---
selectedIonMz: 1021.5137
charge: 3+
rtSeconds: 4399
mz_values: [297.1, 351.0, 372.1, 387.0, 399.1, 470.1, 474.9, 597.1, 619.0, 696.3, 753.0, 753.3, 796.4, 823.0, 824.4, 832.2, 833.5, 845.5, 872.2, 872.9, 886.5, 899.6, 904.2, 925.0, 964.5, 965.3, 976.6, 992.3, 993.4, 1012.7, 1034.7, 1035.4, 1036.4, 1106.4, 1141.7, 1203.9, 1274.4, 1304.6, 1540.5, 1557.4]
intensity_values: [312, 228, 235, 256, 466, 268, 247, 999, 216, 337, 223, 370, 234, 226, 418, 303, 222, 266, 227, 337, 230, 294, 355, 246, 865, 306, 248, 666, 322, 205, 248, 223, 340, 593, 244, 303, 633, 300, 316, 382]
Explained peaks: 372.1 -> y(4), 597.1 -> y(6) +PK, 796.4 -> y(8) +QA, 964.5 -> y(10) +PA, 1035.4 -> y(11) +A, 1106.4 -> y(12) +A, 753.0 -> y(16)++, 872.9 -> y(19)++ +PAA, 992.3 -> b(10), 1557.4 -> b(17), 904.2 -> b(9)-NH3, 824.4 -> b(8) or y(18)++, 965.3 -> y(10) isotope, 993.4 -> b(10) isotope
Interpretation: QAQQPEAAPAPAASPAAPTEAAAPAQAPKPAAN at M+1, probability 0.65; anything else, probability 0.35

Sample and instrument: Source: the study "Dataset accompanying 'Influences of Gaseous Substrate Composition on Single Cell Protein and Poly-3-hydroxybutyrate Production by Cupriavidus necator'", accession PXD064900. Species: Cupriavidus necator H16. Conditions of this sample: strain: H16 (ATCC 17699); material: cell pellet; medium: defined minimal medium DSM 55 modified. Peptides were produced with trypsin as the protease. Analysis was carried out on Orbitrap Fusion Lumos. The fragment scans are low resolution (about ±0.5 m/z).